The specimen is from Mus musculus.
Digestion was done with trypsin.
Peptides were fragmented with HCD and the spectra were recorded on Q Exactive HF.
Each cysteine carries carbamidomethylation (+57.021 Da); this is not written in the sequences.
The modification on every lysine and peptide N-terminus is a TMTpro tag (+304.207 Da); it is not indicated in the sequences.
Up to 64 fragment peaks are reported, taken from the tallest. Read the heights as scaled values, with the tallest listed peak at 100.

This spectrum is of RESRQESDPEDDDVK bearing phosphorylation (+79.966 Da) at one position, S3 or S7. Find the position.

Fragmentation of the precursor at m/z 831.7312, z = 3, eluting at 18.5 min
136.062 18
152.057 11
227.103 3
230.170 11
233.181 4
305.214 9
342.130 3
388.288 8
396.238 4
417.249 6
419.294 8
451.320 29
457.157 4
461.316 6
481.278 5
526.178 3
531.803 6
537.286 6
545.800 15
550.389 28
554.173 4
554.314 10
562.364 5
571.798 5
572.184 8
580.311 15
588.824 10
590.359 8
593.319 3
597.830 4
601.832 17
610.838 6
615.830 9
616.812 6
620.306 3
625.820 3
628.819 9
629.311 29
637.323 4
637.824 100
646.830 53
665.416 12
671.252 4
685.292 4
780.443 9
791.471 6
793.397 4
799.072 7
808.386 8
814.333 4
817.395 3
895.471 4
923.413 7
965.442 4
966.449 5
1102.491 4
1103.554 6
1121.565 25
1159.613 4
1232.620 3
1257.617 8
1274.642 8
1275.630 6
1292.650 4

Agreement with b4^2+ at 417.249, b5^2+ at 481.278 and b6^2+ at 545.800 is found for S7 but not for S3. site: S7 | peptide: RESRQES[Phospho]DPEDDDVK.

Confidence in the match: 99%
Assigned peaks:
| m/z | ion |
|---|---|
| 451.320 | y1 +K |
| 550.389 | y2 +V |
| 665.416 | y3 +D |
| 780.443 | y4 +D |
| 895.471 | y5 +D |
| 1121.565 | y7 +PE |
| 461.316 | b1 +R |
| 590.359 | b2 +E |
| 417.249 | b4^2+ +SR |
| 481.278 | b5^2+ +Q |
| 545.800 | b6^2+ +E |
| 1103.554 | y7-H2O |
| 537.286 | b6-NH3^2+ |
| 1159.613 | b7-H3PO4 |
| 580.311 | b7-H3PO4^2+ |
| 1274.642 | b8-H3PO4 |
| 637.824 | b8-H3PO4^2+ |
| 808.386 | b11-H3PO4^2+ |
| 923.413 | b13-H3PO4^2+ |
| 562.364 | a2 |
| 799.072 | parent-H3PO4^3+ |
| 227.103 | int(PE) |
| 342.130 | int(DPE) |
| 457.157 | int(DPED) |
| 572.184 | int(PEDDD) |
| 671.252 | int(PEDDDV) |
| 305.214 | whole tag |